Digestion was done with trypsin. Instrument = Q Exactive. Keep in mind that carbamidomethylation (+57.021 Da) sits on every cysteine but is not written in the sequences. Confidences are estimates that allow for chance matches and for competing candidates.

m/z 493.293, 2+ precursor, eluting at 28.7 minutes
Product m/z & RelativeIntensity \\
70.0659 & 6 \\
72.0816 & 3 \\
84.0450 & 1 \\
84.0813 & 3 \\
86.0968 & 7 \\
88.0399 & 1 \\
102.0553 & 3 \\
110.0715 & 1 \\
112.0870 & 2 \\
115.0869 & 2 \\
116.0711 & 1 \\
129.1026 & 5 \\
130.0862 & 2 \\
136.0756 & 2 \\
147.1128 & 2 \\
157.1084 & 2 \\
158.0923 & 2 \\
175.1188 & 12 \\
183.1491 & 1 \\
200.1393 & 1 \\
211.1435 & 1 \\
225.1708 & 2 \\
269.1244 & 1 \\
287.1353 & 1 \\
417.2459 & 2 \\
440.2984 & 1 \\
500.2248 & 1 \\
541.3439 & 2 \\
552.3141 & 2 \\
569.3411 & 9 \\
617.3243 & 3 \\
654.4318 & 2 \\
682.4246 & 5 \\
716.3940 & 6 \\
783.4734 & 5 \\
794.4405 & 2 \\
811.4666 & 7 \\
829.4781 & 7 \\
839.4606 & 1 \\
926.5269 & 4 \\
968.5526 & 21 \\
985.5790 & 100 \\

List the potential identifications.
RLVAELER [firm]

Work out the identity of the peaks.
72.0816 imm. V, 84.0450 imm. E-H2O, 86.0968 imm. L/I, 102.0553 imm. E, 112.0870 imm. R-NH3, 157.1084 y1-H2O, 158.0923 y1-NH3, 175.1188 y1, 287.1353 y2-NH3, 417.2459 y3, 440.2984 b4, 541.3439 a5, 552.3141 b5-NH3, 569.3411 b5, 617.3243 y5, 654.4318 a6, 682.4246 b6, 716.3940 y6, 783.4734 a7, 794.4405 b7-NH3, 811.4666 b7, 829.4781 y7, 985.5790 precursor

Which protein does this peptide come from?
Uncharacterized protein (FUT82_07425, A0A0B7GVD1, Treponema phagedenis), residues 270 to 277; it is shared, with other genes numbering 1.

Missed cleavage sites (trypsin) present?
The number of missed sites is 1: after R1.